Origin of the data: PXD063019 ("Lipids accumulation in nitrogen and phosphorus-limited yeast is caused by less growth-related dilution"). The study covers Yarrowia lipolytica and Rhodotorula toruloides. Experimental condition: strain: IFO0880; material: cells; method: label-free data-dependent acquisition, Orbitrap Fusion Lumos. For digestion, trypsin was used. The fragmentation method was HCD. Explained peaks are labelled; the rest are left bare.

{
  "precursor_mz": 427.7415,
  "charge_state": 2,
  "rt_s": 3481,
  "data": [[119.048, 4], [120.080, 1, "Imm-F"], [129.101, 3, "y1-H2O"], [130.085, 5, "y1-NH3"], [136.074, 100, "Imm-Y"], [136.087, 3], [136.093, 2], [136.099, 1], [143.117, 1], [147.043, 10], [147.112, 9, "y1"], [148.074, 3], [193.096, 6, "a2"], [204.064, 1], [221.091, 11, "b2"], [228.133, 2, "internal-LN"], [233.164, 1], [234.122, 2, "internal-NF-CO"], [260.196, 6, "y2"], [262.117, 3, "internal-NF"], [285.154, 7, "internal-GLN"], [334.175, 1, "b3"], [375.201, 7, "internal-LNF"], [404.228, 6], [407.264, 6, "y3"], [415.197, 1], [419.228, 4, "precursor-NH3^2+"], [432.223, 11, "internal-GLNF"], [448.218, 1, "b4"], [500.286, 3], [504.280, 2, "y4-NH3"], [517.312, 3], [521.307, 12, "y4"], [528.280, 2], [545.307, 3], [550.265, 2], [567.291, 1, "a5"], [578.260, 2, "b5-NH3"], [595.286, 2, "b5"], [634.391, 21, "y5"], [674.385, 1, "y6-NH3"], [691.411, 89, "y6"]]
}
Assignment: YGLNFIK, firm
Elemental formula: C42H63N9O10 | Monoisotopic mass: 853.4698 Da | Error: -1.6 ppm | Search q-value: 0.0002